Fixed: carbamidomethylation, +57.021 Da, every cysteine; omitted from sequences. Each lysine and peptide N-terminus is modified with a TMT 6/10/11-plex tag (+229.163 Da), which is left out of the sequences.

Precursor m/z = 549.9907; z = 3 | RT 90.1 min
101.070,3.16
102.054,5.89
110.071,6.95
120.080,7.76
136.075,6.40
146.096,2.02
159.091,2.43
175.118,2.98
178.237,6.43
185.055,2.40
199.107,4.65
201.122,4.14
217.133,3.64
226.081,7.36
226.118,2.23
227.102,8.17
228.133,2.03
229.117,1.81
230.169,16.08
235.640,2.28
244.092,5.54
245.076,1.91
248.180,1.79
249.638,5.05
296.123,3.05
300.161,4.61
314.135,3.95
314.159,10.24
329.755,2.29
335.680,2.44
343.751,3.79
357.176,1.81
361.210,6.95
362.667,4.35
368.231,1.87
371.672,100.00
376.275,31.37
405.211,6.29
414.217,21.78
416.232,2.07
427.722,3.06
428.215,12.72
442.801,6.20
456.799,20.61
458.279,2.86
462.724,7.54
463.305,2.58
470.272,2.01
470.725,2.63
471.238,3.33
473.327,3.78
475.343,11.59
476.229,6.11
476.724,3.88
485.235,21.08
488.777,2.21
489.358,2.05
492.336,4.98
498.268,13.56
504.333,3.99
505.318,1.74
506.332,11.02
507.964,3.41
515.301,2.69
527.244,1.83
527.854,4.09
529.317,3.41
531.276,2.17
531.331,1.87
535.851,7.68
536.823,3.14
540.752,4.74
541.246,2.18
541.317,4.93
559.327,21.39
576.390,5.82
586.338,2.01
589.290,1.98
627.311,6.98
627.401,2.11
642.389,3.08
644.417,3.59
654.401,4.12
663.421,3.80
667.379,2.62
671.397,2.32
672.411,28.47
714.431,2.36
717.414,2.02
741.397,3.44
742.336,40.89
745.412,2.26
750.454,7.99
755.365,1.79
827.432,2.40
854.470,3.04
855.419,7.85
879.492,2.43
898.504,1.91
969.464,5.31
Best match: DLTIPESSTVK
Reliability: confident, 99%
Mods: only the fixed ones; Bonds covered: 9 of 10; Source protein: Cytokine-like nuclear factor N-PAC (GLYR1, A0ABI7WF81); Position in protein: 180-190; Order not shown by the fragments: D1-L2
Interpreted peaks: 102.054 is immonium E, 230.169 is tag ion, 376.275 is y1, 458.279 is b2, 475.343 is y2, 488.777 is y7^2, 531.331 is a3, 541.317 is b3-18, 559.327 is b3, 576.390 is y3, 644.417 is a4, 654.401 is b4-18, 663.421 is y4, 672.411 is b4, 750.454 is y5, 879.492 is y6, 898.504 is b6

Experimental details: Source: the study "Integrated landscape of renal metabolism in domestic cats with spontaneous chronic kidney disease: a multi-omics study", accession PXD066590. Taxonomy: Felis catus. Experimental condition: material: kidney cortex. The protein sample was treated with trypsin for digestion. Mass spectrometer used: Orbitrap Fusion Lumos.